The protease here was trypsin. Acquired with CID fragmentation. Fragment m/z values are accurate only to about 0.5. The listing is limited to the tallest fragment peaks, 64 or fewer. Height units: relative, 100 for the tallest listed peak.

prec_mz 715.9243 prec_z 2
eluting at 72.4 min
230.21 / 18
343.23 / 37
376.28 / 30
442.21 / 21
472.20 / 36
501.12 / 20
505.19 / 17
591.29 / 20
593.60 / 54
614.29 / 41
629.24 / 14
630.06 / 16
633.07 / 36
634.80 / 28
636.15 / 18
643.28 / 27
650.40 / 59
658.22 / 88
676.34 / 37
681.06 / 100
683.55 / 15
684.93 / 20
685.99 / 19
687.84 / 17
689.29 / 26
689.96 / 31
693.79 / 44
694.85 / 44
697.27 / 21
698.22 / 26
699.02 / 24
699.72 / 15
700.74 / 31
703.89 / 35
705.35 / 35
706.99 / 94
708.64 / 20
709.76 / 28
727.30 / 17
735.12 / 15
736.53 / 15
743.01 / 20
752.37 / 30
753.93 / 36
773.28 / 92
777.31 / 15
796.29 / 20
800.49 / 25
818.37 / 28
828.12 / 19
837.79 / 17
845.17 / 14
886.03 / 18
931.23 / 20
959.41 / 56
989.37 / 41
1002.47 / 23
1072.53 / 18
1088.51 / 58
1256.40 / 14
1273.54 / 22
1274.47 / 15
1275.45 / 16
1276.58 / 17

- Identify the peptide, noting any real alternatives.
  [TMT6plex]-LVTDTAEILAR
Probability correct: 99%

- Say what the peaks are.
  472.20 y4; 773.28 y7; 989.37 y9; 1088.51 y10; 343.23 b1; 442.21 b2; 658.22 b4; 959.41 b7; 1072.53 b8; 706.99 precursor-H2O^2